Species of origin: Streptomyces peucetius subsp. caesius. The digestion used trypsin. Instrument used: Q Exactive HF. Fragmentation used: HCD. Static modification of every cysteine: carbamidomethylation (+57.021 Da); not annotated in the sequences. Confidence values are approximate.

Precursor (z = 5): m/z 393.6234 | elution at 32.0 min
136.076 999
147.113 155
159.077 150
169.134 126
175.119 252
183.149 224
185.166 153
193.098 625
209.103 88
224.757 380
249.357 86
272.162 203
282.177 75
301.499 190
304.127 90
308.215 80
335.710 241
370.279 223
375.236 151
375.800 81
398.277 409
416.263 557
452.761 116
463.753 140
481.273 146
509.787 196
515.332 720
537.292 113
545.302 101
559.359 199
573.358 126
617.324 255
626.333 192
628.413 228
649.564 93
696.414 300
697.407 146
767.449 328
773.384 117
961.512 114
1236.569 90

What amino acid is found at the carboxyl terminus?
Arginine, i.e. R.

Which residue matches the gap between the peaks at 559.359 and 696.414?
Here the gap is 137.055, a match for histidine (H) with its residue mass of 137.059.

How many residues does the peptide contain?
The peptide has 19 residues.

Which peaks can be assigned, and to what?
imm(Y) = 136.076, y1 = 175.119, int(ALS) = 272.162, a4 = 370.279, y3 = 375.236, b4 = 398.277, y8^2+ = 452.761, y9^2+ = 481.273, y10^2+ = 545.302, y5 = 559.359, y12^2+ = 617.324, b13-NH3^2+ = 626.333, y6 = 696.414, y7 = 767.449

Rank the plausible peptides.
KVAVIGYGSQGHAHALSLR
Confidence: 0.99